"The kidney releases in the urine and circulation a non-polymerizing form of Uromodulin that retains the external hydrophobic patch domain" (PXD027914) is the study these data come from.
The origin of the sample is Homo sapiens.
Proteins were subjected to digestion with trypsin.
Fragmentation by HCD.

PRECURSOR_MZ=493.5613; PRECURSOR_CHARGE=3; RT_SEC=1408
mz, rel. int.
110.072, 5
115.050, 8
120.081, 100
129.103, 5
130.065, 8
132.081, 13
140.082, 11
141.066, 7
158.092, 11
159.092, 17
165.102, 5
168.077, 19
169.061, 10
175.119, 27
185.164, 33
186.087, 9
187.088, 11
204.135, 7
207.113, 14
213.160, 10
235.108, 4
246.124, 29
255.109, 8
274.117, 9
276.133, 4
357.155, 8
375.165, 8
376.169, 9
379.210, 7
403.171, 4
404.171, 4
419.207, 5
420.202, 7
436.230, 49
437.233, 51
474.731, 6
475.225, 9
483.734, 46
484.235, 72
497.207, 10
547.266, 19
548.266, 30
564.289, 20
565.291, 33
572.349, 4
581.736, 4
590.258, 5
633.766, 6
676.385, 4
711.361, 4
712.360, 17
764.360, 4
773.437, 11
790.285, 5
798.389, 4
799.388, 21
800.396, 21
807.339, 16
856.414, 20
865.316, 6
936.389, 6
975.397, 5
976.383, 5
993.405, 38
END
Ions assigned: 204.135 y2 | 807.339 y7 | 404.171 y7^2 | 936.389 y8 | 993.405 y9 | 497.207 y9^2 | 633.766 y11^2 | 213.160 b2 | 129.103 y1-H2O | 975.397 y9-H2O | 976.383 y9-NH3 | 581.736 y10-NH3^2 | 185.164 a2 | 159.092 immonium W
Assignment: IVSWGEGC[Carbamidomethyl]DRDGK - 0.80
Neutral mass: 1477.662 Da